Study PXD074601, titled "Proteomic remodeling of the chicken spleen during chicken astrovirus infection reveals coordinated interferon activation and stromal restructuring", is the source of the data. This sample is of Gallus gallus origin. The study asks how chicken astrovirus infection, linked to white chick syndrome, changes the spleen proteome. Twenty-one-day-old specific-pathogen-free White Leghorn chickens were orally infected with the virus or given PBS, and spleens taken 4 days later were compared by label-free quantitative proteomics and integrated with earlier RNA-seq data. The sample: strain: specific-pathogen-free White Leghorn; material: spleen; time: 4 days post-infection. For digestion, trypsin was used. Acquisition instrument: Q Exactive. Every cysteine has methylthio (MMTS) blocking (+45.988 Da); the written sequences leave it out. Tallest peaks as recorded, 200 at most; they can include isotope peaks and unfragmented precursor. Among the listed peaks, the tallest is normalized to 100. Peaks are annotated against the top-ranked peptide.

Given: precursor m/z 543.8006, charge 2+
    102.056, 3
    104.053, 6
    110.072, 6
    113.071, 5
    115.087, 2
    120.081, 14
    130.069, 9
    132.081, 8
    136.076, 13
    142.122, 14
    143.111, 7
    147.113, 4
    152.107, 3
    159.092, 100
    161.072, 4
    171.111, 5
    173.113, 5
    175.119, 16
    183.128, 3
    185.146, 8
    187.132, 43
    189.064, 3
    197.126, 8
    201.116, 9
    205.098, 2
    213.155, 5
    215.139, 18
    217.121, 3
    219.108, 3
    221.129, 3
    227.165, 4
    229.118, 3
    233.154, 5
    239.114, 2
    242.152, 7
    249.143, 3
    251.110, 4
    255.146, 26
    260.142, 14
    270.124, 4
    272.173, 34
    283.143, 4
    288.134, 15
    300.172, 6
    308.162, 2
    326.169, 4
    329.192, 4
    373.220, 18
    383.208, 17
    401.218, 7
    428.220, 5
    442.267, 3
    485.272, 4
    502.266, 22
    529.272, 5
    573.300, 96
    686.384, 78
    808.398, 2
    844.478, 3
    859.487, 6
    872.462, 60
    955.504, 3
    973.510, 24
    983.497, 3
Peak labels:
immonium E	102.056
immonium W	159.092
y1	175.119
b2-H2O	197.126
b2	215.139
y2-NH3	255.146
internal TW-H2O	270.124
y2	272.173
internal TW	288.134
internal WL	300.172
y3	373.220
b3-H2O	383.208
b3	401.218
y7-NH3 2+	428.220
y4	502.266
y5	573.300
y6	686.384
y7	872.462
y8-H2O	955.504
y8	973.510
Putative peptide: ITWLAETPR
Certainty: high
PTMs: none
Molecular formula: C50H79N13O14
Monoisotopic mass: 1085.5869 Da
Neutral mass: 1085.587 Da
Order not fixed by the main ion series: none